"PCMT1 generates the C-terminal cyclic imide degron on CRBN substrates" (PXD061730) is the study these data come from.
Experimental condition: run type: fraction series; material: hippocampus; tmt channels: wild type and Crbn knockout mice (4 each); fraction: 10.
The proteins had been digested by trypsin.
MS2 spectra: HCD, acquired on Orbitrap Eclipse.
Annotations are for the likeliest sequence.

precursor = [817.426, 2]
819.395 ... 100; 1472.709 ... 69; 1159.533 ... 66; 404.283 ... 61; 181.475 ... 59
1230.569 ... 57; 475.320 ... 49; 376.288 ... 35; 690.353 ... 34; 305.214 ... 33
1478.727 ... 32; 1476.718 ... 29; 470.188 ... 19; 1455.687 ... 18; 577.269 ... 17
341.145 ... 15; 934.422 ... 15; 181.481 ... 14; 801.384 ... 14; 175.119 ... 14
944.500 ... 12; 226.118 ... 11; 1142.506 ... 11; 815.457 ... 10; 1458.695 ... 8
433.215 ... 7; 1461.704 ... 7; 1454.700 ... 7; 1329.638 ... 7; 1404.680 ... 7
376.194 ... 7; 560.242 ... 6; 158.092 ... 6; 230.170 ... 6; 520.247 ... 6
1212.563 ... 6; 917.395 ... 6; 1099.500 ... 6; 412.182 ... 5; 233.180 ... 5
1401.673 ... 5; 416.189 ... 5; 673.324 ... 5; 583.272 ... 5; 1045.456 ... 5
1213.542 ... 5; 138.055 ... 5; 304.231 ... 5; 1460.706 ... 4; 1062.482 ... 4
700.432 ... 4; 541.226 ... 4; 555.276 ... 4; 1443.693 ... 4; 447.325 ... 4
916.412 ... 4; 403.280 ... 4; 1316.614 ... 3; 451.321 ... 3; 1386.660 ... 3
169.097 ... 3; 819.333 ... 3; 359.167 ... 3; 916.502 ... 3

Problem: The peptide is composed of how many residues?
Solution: 14 residues in total.

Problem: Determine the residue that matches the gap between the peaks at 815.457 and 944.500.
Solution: Peak-to-peak difference 129.043; matches glutamate (E), residue mass 129.043.

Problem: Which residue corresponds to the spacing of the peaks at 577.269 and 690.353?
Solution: Here the gap is 113.084, a match for leucine or isoleucine (L/I) with its residue mass of 113.084.

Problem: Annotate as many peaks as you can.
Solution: 158.09: y1-NH3+ | 169.10: internal AP | 175.12: y1+ | 226.12: internal PQ | 305.21: whole tag | 341.15: internal PQD | 359.17: y4-NH3+ | 376.19: y4+ | 376.29: a1+ | 404.28: b1+ | 412.18: internal APQD | 416.19: y5-NH3+ | 433.22: y5+ | 447.33: a2+ | 470.19: internal PQDE | 475.32: b2+ | 520.25: y6+ | 560.24: y7-NH3+ | 577.27: y7+ | 583.27: internal PQDEL | 673.32: y8-NH3+ | 690.35: y8+ | 700.43: b4+ | 801.38: y9-H2O+ | 815.46: b5+ | 819.40: y9+ | 916.41: y10-H2O+ | 916.50: a6+ | 917.40: y10-NH3+ | 934.42: y10+ | 944.50: b6+ | 1045.46: y11-NH3+ | 1062.48: y11+ | 1142.51: y12-NH3+ | 1159.53: y12+ | 1212.56: y13-H2O+ | 1213.54: y13-NH3+ | 1230.57: y13+

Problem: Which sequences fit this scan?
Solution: (+304.21)-VAPQDELGSGGGSR (near certain)

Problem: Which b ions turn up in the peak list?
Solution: b1, b2, b4, b5 and b6.

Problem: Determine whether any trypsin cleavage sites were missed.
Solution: Zero.